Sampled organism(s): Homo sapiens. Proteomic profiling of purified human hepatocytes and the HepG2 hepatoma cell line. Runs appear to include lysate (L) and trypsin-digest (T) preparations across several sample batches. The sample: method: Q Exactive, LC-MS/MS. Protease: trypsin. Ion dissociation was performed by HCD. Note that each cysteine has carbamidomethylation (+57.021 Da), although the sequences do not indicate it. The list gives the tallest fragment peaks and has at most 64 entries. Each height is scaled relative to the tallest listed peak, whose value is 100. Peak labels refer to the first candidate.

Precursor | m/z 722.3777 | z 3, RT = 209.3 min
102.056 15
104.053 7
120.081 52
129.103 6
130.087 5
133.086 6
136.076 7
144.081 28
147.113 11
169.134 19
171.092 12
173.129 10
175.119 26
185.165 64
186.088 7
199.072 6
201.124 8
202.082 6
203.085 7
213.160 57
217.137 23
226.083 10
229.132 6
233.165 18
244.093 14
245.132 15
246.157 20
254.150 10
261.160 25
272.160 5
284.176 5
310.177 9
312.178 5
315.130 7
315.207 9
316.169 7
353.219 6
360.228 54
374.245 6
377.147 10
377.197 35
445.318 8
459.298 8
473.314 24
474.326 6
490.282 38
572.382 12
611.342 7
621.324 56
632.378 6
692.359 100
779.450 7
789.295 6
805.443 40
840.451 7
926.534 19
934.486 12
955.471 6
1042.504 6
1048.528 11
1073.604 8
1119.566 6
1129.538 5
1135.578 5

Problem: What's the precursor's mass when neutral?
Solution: 2164.111 Da, where the mass equals 3 times (m/z − 1.00728).

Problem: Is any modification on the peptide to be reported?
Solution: No.

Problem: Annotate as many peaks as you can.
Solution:
102.056  immonium E
104.053  immonium M
120.081  immonium F
175.119  y1
185.165  a2
186.088  int(AN)
202.082  int(NS)
203.085  int(AM)
213.160  b2
217.137  int(ML-CO)
226.083  int(NE-H2O)
229.132  y2-NH3
233.165  int(IF-CO)
244.093  int(NE)
245.132  int(ML)
246.157  y2
261.160  int(IF)
315.130  int(EAN)
316.169  int(LAM)
360.228  b3
374.245  int(IFL)
377.197  y3
445.318  a4
473.314  b4
490.282  y4
572.382  b5
621.324  y5
692.359  y6
805.443  y7
934.486  y8
1048.528  y9
1119.566  y10

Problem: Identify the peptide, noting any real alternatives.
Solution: VIFLVNSGSEANELAMLMAR
P(correct): 99%
Competing matches: none in contention

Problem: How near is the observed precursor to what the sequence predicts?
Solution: The m/z should be 722.3746 in theory, so the error is +4.3 ppm.

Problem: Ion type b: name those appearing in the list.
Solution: b2, b3, b4 and b5.